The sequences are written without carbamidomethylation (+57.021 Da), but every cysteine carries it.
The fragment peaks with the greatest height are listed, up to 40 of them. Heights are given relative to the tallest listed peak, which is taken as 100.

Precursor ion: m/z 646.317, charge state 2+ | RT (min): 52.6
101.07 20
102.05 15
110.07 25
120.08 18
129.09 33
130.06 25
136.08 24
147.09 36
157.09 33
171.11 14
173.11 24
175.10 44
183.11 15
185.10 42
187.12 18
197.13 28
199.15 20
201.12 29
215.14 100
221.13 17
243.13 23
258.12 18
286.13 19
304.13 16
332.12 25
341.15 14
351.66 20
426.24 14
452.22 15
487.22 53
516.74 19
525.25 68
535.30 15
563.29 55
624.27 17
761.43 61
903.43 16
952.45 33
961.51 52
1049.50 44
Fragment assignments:
101.07,imm. Q
102.05,a1
110.07,imm. H
215.14,a2
243.13,b2
341.15,internal-PNE
426.24,internal-PSLQ
487.22,y4
516.74,y9-17^2
525.25,y9^2
624.27,y5
952.45,y8
1049.50,y9
Top hit: ELPSLQHPNEQ (low)

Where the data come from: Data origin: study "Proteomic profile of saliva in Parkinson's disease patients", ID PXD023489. The sample material stems from Homo sapiens. Sample conditions: material: saliva. Cleavage enzyme: trypsin. Note that the instrument was Q Exactive.